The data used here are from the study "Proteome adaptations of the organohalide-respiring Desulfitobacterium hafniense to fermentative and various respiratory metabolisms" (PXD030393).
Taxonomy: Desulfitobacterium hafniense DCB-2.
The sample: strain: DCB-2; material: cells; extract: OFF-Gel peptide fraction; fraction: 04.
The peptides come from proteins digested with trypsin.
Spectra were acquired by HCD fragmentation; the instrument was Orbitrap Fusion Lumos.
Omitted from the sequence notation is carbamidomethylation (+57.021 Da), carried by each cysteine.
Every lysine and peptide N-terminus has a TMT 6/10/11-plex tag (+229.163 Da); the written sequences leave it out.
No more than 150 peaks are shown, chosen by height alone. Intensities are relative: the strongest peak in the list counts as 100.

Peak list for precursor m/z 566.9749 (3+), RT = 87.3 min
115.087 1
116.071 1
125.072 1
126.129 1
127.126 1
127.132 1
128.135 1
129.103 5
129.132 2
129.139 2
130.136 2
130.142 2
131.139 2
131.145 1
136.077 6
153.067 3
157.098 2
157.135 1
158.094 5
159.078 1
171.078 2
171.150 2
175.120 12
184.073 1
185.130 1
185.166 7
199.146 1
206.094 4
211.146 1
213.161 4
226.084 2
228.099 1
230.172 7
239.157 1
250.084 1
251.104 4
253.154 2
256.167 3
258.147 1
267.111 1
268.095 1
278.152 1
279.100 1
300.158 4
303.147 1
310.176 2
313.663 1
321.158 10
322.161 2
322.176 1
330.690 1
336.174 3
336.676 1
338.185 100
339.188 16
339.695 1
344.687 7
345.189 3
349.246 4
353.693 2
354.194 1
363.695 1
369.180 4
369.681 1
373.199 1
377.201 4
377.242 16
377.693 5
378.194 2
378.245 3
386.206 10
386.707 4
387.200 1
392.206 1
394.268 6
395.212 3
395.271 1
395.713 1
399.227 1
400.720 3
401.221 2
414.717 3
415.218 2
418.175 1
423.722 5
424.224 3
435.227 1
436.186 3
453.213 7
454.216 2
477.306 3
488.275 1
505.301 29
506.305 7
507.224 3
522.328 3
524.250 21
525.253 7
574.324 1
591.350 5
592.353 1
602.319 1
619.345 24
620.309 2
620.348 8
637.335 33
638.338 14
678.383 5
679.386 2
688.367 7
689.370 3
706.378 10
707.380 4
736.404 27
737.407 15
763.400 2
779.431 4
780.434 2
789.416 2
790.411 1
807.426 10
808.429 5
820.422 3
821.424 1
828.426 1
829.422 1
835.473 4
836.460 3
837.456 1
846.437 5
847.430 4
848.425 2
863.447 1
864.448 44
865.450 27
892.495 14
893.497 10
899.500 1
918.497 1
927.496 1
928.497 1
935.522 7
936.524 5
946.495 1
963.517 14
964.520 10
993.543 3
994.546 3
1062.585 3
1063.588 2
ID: FQNSTGVVLADYR (prob. 0.99)
Modifications: only the fixed ones; Molecular formula: C73[13C]4H120N19[15N]O23; Theoretical neutral mass: 1697.8940 Da; Precursor error: +5.2 ppm; Explained intensity: 82%; Bond coverage: 12 of 12; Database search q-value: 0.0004; From protein: Large ribosomal subunit protein uL10 (rplJ, B8G1V2); Organism: Desulfitobacterium hafniense; Precursor neutral mass: 1697.903 Da
What each peak is:
126.129 tag reporter
127.126 tag reporter
127.132 tag reporter
128.135 tag reporter
129.103 int(GV-CO)
129.132 tag reporter
129.139 tag reporter
130.136 tag reporter
130.142 tag reporter
131.139 tag reporter
131.145 tag reporter
136.077 imm. Y
157.098 int(GV)
157.135 int(LA-CO)
158.094 y(1)-NH3
159.078 int(TG)
171.150 int(VV-CO)
175.120 y(1)
185.130 int(LA)
185.166 int(VL-CO)
199.146 int(VV)
213.161 int(VL)
230.172 cleaved tag
251.104 int(DY-CO)
256.167 int(GVV)
258.147 int(TGV)
279.100 int(DY)
300.158 int(LAD)
321.158 y(2)-NH3
322.161 y(2)-NH3 isotope
338.185 y(2)
339.188 y(2) isotope
349.246 a(1)
377.242 b(1)
378.245 b(1) isotope
399.227 int(VLAD)
436.186 y(3)-NH3
453.213 y(3)
454.216 y(3) isotope
477.306 a(2)
488.275 b(2)-NH3
505.301 b(2)
506.305 b(2) isotope
507.224 y(4)-NH3
524.250 y(4)
525.253 y(4) isotope
591.350 a(3)
592.353 a(3) isotope
602.319 b(3)-NH3
619.345 b(3)
620.309 y(5)-NH3
620.348 b(3) isotope
637.335 y(5)
638.338 y(5) isotope
678.383 a(4)
679.386 a(4) isotope
688.367 b(4)-H2O
689.370 b(4)-H2O isotope
706.378 b(4)
707.380 b(4) isotope
736.404 y(6)
737.407 y(6) isotope
779.431 a(5)
780.434 a(5) isotope
789.416 b(5)-H2O
807.426 b(5)
808.429 b(5) isotope
835.473 y(7)
846.437 b(6)-H2O
864.448 b(6)
865.450 b(6) isotope
892.495 y(8)
893.497 y(8) isotope
935.522 a(7)
936.524 a(7) isotope
946.495 b(7)-NH3
963.517 b(7)
964.520 b(7) isotope
993.543 y(9)
994.546 y(9) isotope
1062.585 b(8)
1063.588 b(8) isotope